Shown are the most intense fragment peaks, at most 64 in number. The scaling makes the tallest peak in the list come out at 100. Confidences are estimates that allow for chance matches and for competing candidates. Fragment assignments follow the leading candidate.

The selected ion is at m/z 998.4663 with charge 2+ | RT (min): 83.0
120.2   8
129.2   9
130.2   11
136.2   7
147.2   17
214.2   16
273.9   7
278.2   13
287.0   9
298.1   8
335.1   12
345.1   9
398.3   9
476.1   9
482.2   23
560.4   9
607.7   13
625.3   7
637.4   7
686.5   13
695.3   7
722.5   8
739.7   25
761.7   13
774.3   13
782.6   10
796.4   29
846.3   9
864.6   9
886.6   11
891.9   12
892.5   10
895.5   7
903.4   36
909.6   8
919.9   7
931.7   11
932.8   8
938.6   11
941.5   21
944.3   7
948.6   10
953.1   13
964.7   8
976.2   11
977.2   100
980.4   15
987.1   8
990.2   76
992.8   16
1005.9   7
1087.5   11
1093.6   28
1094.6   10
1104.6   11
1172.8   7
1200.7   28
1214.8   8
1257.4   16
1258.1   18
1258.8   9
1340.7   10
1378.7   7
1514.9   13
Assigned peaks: 120.2 imm. F | 129.2 y(1)-H2O+ | 130.2 y(1)-NH3+ | 147.2 y(1)+ | 214.2 b(2)+ | 278.2 y(2)+ | 335.1 y(3)+ | 345.1 b(3)+ | 482.2 y(4)+ | 625.3 y(5)-NH3+ | 774.3 b(6)+ | 796.4 y(7)+ | 886.6 b(7)-NH3+ | 891.9 y(15)++ | 903.4 b(7)+ | 909.6 y(8)+ | 941.5 y(16)++ | 1087.5 b(9)+ | 1093.6 y(10)+ | 1094.6 y(10)+ 13C | 1172.8 a(10)+ | 1200.7 b(10)+ | 1378.7 y(12)+ | 1514.9 b(13)+
Putative IDs:
1) [Carbamyl]-AVMC[Carbamidomethyl]LREPSLGPC[Carbamidomethyl]FGMK 85%
PTMs: carbamylation on the N-terminus, carbamidomethylation on C4 and carbamidomethylation on C13
Matched intensity: 39%
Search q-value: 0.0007
From protein: Formate--tetrahydrofolate ligase (fhs, A9VZT0)
Species: Methylorubrum extorquens
Order not fixed by the main ion series: C4-L5, P8-S9, G11-C13

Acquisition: The sample analysed here came from Methylorubrum extorquens PA1. Sample details: strain: PA1; material: bacterial cells. enzyme=trypsin. Note that the data were acquired on Orbitrap Fusion with HCD fragmentation. Fragment tolerance: 0.5 m/z.